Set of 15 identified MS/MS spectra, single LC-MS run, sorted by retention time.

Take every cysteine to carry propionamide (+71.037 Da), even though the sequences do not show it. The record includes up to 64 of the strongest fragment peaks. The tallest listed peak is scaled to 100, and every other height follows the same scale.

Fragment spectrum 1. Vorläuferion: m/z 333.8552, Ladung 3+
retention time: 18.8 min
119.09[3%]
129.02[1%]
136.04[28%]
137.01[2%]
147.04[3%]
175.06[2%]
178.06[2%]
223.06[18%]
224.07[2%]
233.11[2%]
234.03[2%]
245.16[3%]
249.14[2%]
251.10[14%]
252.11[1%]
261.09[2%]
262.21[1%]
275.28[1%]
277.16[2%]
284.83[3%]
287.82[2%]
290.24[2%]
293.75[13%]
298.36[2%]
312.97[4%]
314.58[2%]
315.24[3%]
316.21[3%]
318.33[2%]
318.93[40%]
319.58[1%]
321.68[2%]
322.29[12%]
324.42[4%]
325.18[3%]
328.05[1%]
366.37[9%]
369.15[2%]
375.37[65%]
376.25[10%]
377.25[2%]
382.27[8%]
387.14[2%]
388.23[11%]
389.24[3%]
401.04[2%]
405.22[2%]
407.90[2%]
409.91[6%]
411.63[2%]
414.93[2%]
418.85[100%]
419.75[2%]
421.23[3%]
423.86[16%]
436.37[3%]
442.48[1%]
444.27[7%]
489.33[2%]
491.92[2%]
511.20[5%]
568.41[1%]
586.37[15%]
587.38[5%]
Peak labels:
y1: 147.04
y3: 376.25
y4²⁺: 245.16
y5: 586.37
y5²⁺: 293.75
y6²⁺: 375.37
y7²⁺: 418.85
b2: 251.10
b4: 511.20
y6-H2O²⁺: 366.37
a2: 223.06
imm. Y: 136.04
y3 iso1: 377.25
y5 iso1: 587.38
What it could be:
1) YSYPLTKK [near certain]

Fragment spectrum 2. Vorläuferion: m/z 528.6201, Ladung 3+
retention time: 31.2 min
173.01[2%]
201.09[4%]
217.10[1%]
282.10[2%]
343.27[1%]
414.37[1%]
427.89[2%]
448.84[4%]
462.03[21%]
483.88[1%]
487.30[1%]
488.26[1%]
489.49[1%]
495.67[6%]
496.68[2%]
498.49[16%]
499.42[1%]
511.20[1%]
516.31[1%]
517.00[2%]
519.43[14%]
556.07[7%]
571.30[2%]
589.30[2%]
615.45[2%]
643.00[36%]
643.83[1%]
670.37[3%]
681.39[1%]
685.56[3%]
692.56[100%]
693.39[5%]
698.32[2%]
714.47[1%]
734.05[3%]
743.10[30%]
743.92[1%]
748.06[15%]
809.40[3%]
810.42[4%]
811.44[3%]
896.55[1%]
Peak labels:
y9²⁺: 448.84
y10²⁺: 498.49
y12²⁺: 643.00
y13²⁺: 692.56
y13³⁺: 462.03
y14²⁺: 743.10
y14³⁺: 495.67
b5: 589.30
y14-H2O²⁺: 734.05
b3-H2O: 282.10
b6-H2O: 670.37
a2: 173.01
What it could be:
1) VTVCDVPDKPGIAAK [very likely]

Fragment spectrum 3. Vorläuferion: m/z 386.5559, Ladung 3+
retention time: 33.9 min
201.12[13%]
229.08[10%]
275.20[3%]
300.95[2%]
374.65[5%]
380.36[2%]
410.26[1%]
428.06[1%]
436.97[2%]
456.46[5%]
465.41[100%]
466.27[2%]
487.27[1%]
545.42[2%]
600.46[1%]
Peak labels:
y3: 275.20
y9²⁺: 436.97
y10²⁺: 465.41
b2: 229.08
y10-H2O²⁺: 456.46
a2: 201.12
What it could be:
1) DLGLKADGIAGK [very likely]

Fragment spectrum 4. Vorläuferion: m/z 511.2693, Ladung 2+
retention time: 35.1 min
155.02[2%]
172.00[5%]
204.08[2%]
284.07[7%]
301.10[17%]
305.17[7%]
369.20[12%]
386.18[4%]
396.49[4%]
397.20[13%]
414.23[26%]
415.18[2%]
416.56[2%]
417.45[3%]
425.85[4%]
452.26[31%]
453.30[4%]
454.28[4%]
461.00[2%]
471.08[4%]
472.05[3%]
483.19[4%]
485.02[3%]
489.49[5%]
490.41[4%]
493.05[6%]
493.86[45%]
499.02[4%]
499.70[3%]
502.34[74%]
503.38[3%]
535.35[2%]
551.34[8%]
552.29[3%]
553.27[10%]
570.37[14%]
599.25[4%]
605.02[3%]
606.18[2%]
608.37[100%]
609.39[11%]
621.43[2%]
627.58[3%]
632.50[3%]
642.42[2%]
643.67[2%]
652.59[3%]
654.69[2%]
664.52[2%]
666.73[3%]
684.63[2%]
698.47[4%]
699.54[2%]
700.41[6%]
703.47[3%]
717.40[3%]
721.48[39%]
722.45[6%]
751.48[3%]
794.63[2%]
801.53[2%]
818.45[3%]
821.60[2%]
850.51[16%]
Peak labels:
y2: 204.08
y3: 305.17
y4: 452.26
y5: 551.34
y6: 608.37
y7: 721.48
y8: 850.51
b2: 172.00
b3: 301.10
b4: 414.23
b6: 570.37
b7: 717.40
b8: 818.45
y7-H2O: 703.47
b2-NH3: 155.02
b3-NH3: 284.07
b4-NH3: 397.20
b6-NH3: 553.27
b7-NH3: 700.41
a4: 386.18
precursor-H2O²⁺: 502.34
b4 iso1: 415.18
y6 iso1: 609.39
y7 iso1: 722.45
What it could be:
1) GNEIGVFTGK [near certain]

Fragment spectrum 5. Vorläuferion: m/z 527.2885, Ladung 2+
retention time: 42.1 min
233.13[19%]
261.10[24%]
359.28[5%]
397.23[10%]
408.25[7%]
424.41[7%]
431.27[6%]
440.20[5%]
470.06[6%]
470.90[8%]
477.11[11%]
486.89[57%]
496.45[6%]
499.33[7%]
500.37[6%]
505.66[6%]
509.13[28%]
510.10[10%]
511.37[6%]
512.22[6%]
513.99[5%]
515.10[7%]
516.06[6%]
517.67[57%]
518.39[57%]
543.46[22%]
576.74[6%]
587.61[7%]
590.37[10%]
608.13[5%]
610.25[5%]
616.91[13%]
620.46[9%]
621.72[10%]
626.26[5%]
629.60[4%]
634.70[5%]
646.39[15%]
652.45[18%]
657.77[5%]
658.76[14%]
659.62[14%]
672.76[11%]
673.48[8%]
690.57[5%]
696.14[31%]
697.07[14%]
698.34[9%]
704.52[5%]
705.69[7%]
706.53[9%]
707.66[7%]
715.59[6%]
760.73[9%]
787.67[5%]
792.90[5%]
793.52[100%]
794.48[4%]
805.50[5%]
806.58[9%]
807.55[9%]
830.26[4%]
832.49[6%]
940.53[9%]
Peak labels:
y4: 431.27
y6: 646.39
y7: 793.52
y7²⁺: 397.23
y8: 940.53
y8²⁺: 470.90
b3: 408.25
a2: 233.13
a6: 652.45
y2 or b2: 261.10
y7 iso1: 794.48
What it could be:
1) IFFQSGLNK [near certain]

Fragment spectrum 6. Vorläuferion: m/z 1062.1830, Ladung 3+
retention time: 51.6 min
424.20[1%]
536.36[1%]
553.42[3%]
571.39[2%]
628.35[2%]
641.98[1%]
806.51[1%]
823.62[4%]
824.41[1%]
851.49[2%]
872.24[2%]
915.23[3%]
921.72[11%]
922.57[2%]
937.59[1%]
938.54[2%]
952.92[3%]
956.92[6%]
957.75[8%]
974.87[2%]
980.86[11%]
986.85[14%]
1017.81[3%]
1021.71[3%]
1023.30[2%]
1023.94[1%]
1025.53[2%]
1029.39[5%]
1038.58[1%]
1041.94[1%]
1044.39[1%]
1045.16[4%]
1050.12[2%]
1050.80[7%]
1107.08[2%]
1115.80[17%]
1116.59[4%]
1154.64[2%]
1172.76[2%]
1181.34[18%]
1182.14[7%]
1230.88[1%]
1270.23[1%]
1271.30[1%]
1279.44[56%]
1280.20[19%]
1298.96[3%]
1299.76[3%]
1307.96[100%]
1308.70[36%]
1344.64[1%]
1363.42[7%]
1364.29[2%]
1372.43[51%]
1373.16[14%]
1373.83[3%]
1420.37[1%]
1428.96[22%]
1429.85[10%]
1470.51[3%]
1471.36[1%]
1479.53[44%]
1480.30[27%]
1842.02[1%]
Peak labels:
y16²⁺: 823.62
y18²⁺: 921.72
y19²⁺: 956.92
y20²⁺: 1021.71
y22²⁺: 1115.80
y23²⁺: 1181.34
y25²⁺: 1279.44
y26²⁺: 1307.96
y26³⁺: 872.24
y27²⁺: 1372.43
y27³⁺: 915.23
y28²⁺: 1428.96
y28³⁺: 952.92
y29²⁺: 1479.53
y29³⁺: 986.85
y30³⁺: 1029.39
b5: 571.39
b6: 628.35
b5-H2O: 553.42
b26-H2O²⁺: 1308.70
y29-H2O³⁺ or y29-NH3³⁺: 980.86
What it could be:
1) VQTLEGPVMTSEAPVSFEKESSGATAATMTK [near certain]

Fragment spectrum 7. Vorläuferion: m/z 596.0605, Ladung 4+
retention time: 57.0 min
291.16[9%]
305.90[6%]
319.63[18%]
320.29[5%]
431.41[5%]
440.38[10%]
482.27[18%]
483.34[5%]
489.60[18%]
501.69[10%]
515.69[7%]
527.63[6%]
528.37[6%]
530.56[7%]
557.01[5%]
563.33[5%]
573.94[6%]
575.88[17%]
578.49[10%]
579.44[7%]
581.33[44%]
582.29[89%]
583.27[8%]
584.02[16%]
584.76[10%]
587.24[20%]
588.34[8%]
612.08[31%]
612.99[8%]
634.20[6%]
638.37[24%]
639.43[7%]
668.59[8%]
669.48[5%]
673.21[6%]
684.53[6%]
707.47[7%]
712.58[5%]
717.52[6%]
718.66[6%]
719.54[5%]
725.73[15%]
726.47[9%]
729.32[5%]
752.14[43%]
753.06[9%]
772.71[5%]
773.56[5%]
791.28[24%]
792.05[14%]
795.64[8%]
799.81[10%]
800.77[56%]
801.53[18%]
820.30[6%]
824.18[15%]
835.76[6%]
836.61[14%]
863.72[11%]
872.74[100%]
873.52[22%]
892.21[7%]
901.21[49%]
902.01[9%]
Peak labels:
y13²⁺: 752.14
y14²⁺: 795.64
y15²⁺: 824.18
y16²⁺: 872.74
y16³⁺: 582.29
y17²⁺: 901.21
b6: 482.27
b7: 581.33
b7²⁺: 291.16
b8: 638.37
b8²⁺: 319.63
b11²⁺: 440.38
b7-H2O: 563.33
b6 iso1: 483.34
b8 iso1: 639.43
What it could be:
1) RGPGGGVGPGSPVEM[+15.9949]LADRLDLSK [very likely]

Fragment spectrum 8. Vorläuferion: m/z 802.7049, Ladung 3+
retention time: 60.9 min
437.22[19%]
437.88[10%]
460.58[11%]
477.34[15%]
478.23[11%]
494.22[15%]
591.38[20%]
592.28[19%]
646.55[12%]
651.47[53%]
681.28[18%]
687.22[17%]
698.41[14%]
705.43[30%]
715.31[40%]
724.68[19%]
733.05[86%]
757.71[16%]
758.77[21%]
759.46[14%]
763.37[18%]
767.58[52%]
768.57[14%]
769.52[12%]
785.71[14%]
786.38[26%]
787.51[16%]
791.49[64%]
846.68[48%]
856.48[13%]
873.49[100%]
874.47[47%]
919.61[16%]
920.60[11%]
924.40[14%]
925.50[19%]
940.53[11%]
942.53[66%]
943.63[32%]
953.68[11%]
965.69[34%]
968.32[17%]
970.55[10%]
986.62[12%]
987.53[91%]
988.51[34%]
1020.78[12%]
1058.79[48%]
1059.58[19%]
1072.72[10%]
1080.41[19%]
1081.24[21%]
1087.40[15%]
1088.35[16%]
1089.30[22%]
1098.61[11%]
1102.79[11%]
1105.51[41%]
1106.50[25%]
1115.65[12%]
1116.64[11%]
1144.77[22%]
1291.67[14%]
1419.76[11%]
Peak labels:
y4: 477.34
y5: 591.38
y6: 705.43
y8: 873.49
y9: 987.53
y10: 1115.65
y11²⁺: 651.47
y12²⁺: 733.05
y15²⁺: 846.68
y17²⁺: 968.32
y19²⁺: 1089.30
b6: 715.31
b7: 786.38
b9: 942.53
b10: 1105.51
b11: 1291.67
b11²⁺: 646.55
b12: 1419.76
b13²⁺: 767.58
b17²⁺: 965.69
b18²⁺: 1058.79
y8-NH3: 856.48
y10-NH3: 1098.61
b9-H2O: 924.40
b9-NH3: 925.50
b7 iso1: 787.51
y8 iso1: 874.47
b9 iso1: 943.63
y9 iso1: 988.51
b10 iso1: 1106.50
What it could be:
1) TQNQGWAGVYWQNPANNWGSK [near certain]

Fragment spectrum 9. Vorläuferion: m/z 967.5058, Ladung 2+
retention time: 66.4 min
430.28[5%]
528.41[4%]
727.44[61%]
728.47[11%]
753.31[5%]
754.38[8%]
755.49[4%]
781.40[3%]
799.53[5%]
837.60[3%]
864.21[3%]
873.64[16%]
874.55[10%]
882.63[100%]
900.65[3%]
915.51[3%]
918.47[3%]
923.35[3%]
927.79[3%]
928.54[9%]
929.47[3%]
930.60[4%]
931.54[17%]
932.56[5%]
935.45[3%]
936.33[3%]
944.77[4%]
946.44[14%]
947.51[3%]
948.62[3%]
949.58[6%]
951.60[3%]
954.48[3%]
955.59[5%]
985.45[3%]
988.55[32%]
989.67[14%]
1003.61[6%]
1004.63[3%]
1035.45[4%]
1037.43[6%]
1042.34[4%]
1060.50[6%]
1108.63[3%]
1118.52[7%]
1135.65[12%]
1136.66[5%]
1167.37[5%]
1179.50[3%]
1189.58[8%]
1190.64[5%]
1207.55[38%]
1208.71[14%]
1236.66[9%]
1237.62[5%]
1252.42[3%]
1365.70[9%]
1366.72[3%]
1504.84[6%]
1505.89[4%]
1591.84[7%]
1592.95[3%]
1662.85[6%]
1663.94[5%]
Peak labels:
y4: 430.28
y7: 727.44
y8: 874.55
y9: 931.54
y10: 988.55
y11: 1135.65
y12: 1236.66
y13: 1365.70
y17²⁺: 882.63
b8: 799.53
b9: 946.44
b10: 1003.61
b11: 1060.50
b12: 1207.55
b15: 1504.84
b16: 1591.84
b17: 1662.85
y11-NH3: 1118.52
y17-H2O²⁺: 873.64
b8-H2O: 781.40
b9-H2O: 928.54
b10-H2O: 985.45
b12-H2O: 1189.58
y7 iso1: 728.47
b9-H2O iso1: 929.47
y9 iso1: 932.56
b9 iso1: 947.51
y10 iso1: 989.67
b10 iso1: 1004.63
y11 iso1: 1136.66
b12-H2O iso1: 1190.64
b12 iso1: 1208.71
y12 iso1: 1237.62
y13 iso1: 1366.72
b15 iso1: 1505.89
b16 iso1: 1592.95
b17 iso1: 1663.94
What it could be:
1) AVPTSLETFGGFPSLSAPR [near certain]

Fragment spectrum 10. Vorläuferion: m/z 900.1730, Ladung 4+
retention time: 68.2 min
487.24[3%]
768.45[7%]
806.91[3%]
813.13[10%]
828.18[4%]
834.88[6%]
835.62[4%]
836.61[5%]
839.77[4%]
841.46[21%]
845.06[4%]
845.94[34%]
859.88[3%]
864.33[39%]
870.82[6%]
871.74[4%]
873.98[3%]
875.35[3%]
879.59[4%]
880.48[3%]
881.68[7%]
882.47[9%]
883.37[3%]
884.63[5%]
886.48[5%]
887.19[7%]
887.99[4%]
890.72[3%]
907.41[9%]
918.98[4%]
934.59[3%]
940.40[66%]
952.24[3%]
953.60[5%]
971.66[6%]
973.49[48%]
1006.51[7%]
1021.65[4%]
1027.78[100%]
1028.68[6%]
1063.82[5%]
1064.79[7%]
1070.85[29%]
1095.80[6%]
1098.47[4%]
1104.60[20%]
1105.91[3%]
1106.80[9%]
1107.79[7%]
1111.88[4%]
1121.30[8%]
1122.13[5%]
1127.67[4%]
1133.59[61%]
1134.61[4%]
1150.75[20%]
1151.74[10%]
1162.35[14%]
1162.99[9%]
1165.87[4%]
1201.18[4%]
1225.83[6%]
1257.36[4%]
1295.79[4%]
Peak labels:
y21³⁺: 864.33
y22³⁺: 907.41
y23³⁺: 940.40
y24³⁺: 973.49
y26³⁺: 1070.85
y27³⁺: 1104.60
y28³⁺: 1133.59
b8: 879.59
y29³⁺ or b11-H2O: 1162.35
b8 iso1: 880.48
What it could be:
1) LSSTEYVVEGDDLHFVNNPAM[+15.9949]QQFWDDIRR [very likely]

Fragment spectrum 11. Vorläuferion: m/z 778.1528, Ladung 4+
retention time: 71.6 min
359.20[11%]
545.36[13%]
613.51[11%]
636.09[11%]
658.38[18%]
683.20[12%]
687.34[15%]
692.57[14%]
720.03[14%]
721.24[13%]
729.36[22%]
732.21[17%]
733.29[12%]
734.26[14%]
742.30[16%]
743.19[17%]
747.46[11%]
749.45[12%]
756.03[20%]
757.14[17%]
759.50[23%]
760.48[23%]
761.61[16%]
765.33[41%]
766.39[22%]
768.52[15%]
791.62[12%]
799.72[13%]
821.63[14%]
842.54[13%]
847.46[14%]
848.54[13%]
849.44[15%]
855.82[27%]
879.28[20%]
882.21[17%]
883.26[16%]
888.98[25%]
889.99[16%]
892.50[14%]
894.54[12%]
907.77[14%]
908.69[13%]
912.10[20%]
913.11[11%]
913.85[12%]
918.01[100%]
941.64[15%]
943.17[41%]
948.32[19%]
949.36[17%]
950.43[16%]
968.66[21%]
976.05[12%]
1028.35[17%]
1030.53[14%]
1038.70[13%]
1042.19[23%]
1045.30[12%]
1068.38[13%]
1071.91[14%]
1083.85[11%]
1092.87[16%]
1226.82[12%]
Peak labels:
y3: 359.20
y5: 545.36
y6: 658.38
y7: 729.36
y8: 842.54
y9: 941.64
y14²⁺: 765.33
y15²⁺: 821.63
y16²⁺: 879.28
y17²⁺: 943.17
y19²⁺: 1028.35
y20²⁺: 1071.91
b9: 968.66
b15²⁺: 791.62
b23²⁺: 1226.82
What it could be:
1) AITENPQTISGIQDLSQDQEVIAIVSDPK [near certain]

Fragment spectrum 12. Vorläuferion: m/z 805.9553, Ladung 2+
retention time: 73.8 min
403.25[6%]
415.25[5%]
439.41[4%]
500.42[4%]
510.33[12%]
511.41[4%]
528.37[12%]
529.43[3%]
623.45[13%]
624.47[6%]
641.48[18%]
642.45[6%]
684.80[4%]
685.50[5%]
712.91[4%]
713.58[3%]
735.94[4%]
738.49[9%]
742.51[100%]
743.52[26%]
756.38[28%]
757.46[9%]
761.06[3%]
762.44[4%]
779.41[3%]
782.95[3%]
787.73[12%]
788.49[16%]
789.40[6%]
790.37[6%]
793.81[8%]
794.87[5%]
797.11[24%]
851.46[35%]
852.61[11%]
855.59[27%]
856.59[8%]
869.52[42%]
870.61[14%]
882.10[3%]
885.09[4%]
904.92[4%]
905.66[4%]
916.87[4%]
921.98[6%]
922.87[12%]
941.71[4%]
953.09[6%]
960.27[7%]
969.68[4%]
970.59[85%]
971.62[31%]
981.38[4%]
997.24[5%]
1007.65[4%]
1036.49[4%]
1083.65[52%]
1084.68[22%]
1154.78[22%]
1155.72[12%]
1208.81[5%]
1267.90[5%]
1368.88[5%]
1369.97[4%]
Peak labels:
y3: 403.25
y6: 742.51
y7: 855.59
y8: 970.59
y9: 1083.65
y10: 1154.78
y11: 1267.90
y12: 1368.88
b5: 528.37
b6: 641.48
b7: 756.38
b8: 869.52
b11: 1208.81
b4-H2O: 439.41
b5-H2O: 510.33
b6-H2O: 623.45
b7-H2O: 738.49
b8-H2O: 851.46
a5: 500.42
precursor-H2O²⁺: 797.11
b5-H2O iso1: 511.41
b5 iso1: 529.43
b6 iso1: 642.45
y6 iso1: 743.52
b7 iso1: 757.46
b8-H2O iso1: 852.61
y7 iso1: 856.59
b8 iso1: 870.61
y8 iso1: 971.62
y9 iso1: 1084.68
y10 iso1: 1155.72
y12 iso1: 1369.97
What it could be:
1) IETLAIDIPEIDLR [near certain]

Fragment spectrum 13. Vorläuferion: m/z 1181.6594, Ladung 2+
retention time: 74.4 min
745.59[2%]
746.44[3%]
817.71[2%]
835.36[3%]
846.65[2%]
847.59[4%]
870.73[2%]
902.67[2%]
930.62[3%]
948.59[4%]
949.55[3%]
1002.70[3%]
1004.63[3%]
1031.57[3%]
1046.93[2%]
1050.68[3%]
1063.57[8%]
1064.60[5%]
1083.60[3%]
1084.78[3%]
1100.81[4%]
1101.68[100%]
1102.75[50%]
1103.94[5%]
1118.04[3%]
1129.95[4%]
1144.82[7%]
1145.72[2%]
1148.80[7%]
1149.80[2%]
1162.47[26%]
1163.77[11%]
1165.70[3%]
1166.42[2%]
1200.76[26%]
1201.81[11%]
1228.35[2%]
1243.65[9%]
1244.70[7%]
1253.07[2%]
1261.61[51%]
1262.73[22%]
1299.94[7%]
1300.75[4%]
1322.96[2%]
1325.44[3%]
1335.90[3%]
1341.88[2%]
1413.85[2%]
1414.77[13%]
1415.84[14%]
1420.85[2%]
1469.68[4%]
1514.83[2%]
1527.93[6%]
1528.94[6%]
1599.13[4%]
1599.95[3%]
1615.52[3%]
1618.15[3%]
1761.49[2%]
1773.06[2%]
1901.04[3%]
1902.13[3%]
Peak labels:
y7: 745.59
y8: 846.65
y10: 1004.63
y11: 1101.68
y12: 1200.76
y13: 1299.94
y14: 1414.77
y15: 1527.93
y16: 1599.13
y18: 1773.06
b8: 835.36
b9: 948.59
b10: 1063.57
b11: 1162.47
b12: 1261.61
b14: 1415.84
b19: 1901.04
y11-H2O: 1083.60
b7-H2O: 746.44
b12-H2O: 1243.65
b9 iso1: 949.55
b10 iso1: 1064.60
y11 iso1: 1102.75
y12 iso1: 1201.81
b12-H2O iso1: 1244.70
b12 iso1: 1262.73
y13 iso1: 1300.75
y15 iso1: 1528.94
b19 iso1: 1902.13
What it could be:
1) IFITDSSALDVVPGTTGLITTIK [near certain]

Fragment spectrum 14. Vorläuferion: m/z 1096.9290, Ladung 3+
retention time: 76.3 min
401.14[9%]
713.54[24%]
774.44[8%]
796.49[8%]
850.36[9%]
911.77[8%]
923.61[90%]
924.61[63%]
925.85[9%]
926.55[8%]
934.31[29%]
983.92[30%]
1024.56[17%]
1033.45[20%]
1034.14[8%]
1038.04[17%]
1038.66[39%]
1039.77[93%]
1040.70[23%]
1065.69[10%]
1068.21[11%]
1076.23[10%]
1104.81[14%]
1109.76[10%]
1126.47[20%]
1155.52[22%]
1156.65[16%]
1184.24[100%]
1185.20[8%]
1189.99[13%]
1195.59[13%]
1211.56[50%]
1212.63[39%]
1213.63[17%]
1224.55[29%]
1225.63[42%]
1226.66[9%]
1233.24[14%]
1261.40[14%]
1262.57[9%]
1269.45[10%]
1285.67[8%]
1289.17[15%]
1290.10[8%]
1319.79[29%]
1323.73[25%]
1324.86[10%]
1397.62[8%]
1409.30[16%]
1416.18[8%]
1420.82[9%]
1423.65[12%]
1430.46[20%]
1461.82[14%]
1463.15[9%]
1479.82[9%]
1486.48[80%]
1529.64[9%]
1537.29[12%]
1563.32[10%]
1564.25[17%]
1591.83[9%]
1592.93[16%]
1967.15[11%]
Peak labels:
y7: 713.54
y9: 923.61
y10: 1038.66
y11: 1109.76
y12: 1224.55
y13: 1323.73
y20²⁺: 1039.77
b10: 1211.56
b14: 1591.83
b14²⁺: 796.49
b16²⁺: 934.31
b17²⁺: 983.92
b18²⁺: 1033.45
b20²⁺: 1126.47
b7-NH3: 850.36
b13-NH3: 1461.82
y9 iso1: 924.61
b10 iso1: 1212.63
y13 iso1: 1324.86
What it could be:
1) YVYILTNTNEPGILQFVVDADPLPAIITAK [very likely]

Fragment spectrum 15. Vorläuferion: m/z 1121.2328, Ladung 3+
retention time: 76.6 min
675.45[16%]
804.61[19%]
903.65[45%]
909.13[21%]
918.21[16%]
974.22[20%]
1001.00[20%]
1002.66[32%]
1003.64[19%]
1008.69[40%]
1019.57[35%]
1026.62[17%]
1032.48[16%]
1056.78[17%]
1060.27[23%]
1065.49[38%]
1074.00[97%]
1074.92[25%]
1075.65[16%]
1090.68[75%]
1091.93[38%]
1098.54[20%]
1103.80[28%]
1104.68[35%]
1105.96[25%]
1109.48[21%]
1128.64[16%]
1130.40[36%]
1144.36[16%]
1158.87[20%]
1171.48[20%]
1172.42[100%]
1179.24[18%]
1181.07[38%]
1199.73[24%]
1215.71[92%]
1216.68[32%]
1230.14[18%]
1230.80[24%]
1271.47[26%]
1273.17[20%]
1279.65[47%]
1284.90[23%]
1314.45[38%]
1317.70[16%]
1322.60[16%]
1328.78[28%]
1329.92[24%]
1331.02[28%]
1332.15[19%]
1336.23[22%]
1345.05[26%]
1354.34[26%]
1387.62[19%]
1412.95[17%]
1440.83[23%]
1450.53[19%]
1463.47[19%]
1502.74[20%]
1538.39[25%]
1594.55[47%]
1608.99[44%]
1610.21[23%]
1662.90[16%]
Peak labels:
y7: 675.45
y8: 804.61
y10: 1002.66
y13: 1215.71
y14: 1328.78
y24²⁺: 1172.42
b9: 1019.57
b10: 1090.68
b20²⁺: 1074.00
b23²⁺: 1181.07
b24²⁺: 1230.14
b25²⁺: 1279.65
b32²⁺: 1594.55
b19-H2O²⁺: 1008.69
b17²⁺ or y9: 903.65
y10 iso1: 1003.64
y13 iso1: 1216.68
y14 iso1: 1329.92
What it could be:
1) RDEAFLSSLAPNYGGNLDIIGGVVVESGDGALR [very likely]

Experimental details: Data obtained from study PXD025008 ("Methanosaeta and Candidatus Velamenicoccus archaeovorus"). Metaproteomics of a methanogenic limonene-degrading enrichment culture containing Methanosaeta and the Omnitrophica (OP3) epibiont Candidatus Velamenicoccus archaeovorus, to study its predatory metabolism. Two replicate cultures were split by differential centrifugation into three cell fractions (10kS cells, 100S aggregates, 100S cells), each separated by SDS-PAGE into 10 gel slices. Differential ultracentrifugation (10 000 S and 100 S), protein extraction, SDS-PAGE with 10 slices per lane, in-gel trypsin digestion, C18 ZipTip cleanup, Easy-nLC II nano-HPLC with LTQ Orbitrap Velos MS/MS. Conditions of this sample: run type: fraction series; organism: Methanosaeta and Candidatus Velamenicoccus archaeovorus (enrichment culture); material: cells; medium: methanogenic medium with limonene as carbon source; fraction: gel slice 10. enzyme=trypsin. Run on LTQ Orbitrap Velos, fragmented with CID. Fragment tolerance: 0.5 m/z.